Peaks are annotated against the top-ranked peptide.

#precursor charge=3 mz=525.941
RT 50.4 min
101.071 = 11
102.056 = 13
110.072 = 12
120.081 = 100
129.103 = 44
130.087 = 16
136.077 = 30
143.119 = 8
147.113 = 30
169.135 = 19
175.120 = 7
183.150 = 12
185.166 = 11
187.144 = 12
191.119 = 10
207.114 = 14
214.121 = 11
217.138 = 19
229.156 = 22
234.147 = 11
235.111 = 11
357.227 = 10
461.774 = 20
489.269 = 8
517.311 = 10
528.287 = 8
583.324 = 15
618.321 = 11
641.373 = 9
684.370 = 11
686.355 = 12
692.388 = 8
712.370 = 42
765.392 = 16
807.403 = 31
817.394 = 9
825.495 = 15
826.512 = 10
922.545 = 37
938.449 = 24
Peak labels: 147.113 y1 +K | 489.269 y4 +QVD | 618.321 y5 +E | 765.392 y6 +F | 357.227 b3 +RLS | 583.324 b5 +PE | 712.370 b6 +E | 129.103 y1-H2O | 130.087 y1-NH3 | 684.370 a6 | 101.071 imm(Q) | 102.056 imm(E) | 120.081 imm(F)
Likeliest peptide: RLSPEEVFEQVDK
Probability: 99%
Also possible: none
Modified residues: none; Chemical formula: C69H110N18O24; Theoretical neutral mass: 1574.7940 Da; Matched intensity: 45%; Backbone bonds with an ion: 7 of 12; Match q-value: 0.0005; Source protein: Mitochondrial-processing peptidase subunit beta (MAS1, P10507); Location: 408-420; Precursor neutral mass: 1574.801 Da; Stretches of unproven order: R1-S3, P4-E5, Q10-D12

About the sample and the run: Sample from Saccharomyces cerevisiae. Experimental condition: material: mitochondria; genotype: wild type; method: Orbitrap Exploris 480, DDA positive mode. The sample was digested using trypsin. How were the ions fragmented? By HCD.